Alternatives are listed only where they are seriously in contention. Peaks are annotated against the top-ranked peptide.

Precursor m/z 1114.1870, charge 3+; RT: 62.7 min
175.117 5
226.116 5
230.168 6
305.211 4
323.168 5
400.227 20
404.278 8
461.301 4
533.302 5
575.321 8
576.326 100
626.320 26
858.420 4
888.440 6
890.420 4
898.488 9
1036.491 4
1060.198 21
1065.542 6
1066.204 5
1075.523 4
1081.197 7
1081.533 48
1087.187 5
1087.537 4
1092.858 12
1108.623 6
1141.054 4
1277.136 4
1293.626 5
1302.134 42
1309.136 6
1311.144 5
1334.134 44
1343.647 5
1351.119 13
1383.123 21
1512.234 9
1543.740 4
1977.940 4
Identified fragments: {"175.117": "y1", "226.116": "int(PQ)", "305.211": "tag ion", "323.168": "int(PPQ)", "400.227": "y3", "404.278": "b1", "461.301": "b2", "533.302": "int(PPQPL)", "576.326": "b3", "626.320": "y5", "890.420": "y16-H3PO4^2", "898.488": "b6", "1081.533": "prec-H3PO4^3", "1092.858": "prec-CH4SO^3", "1108.623": "b8", "1309.136": "b22-H3PO4^2", "1334.134": "y24-H3PO4^2", "1351.119": "y24-CH4SO^2", "1383.123": "y24^2"}
Rank 1: [TMTpro]-VGDPPQPLPEEPM[Oxidation]EVQGAERAS[Phospho]PEPQR
Match confidence: good
Modifications: a TMTpro tag on the N-terminus, oxidation on M13 and phosphorylation on S22; Formula: C133[13C]7H224N37[15N]2O51PS; Precursor error: -11.2 ppm; Share of listed intensity explained: 68%; Cleavages seen: 8 of 26; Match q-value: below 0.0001; Protein: Large proline-rich protein BAG6 (BAG6, P46379)

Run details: The study's record names Homo sapiens and Bos taurus. Recorded for this sample: strain: Expi293; material: cell line tryptic peptides; treatment: pooled quench conditions; extract: phosphopeptide enriched (Zr IMAC); pooled channels: Tris, hydroxylamine, methylamine quench. Proteins were subjected to digestion with trypsin. Tandem mass spectra were obtained on Orbitrap Ascend by means of HCD fragmentation.